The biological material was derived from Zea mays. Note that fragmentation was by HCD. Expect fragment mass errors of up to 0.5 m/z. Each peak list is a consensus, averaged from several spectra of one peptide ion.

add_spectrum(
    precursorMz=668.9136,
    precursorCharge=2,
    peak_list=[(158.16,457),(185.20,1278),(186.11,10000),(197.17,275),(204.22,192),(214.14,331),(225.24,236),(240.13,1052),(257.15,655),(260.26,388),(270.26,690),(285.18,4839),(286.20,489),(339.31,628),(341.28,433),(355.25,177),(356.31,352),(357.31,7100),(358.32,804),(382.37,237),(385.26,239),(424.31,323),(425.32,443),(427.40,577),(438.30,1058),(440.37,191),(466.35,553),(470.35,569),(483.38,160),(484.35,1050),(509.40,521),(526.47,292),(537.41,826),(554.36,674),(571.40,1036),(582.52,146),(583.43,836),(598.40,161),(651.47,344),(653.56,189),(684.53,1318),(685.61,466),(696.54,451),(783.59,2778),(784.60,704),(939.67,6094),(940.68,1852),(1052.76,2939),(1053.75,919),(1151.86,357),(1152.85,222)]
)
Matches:
- ANVLGVVIDVPIK (near certain, 99%)
Mods: none; Formula: C62H109N15O17; Monoisotopic mass: 1335.8126 Da; Matched intensity: 80%; Backbone bonds with an ion: 8 of 12; Order taken from the database: A1-N2, G5-V6, D9-V10, I12-K13
Interpreted peaks:
- y2, 260.26
- y3, 357.31
- y5, 571.40
- y6, 684.53
- y7, 783.59
- y9, 939.67
- y9(2+), 470.35
- y10, 1052.76
- y11, 1151.86
- b2, 186.11
- b3, 285.18
- y3-H2O, 339.31
- b5-NH3, 438.30
- b6-NH3, 537.41
- a2, 158.16
- a3, 257.15
- a5, 427.40
- a6, 526.47
- y3+i, 358.32
- y6+i, 685.61
- y7+i, 784.60
- y9+i, 940.68
- y10+i, 1053.75
- y11+i, 1152.85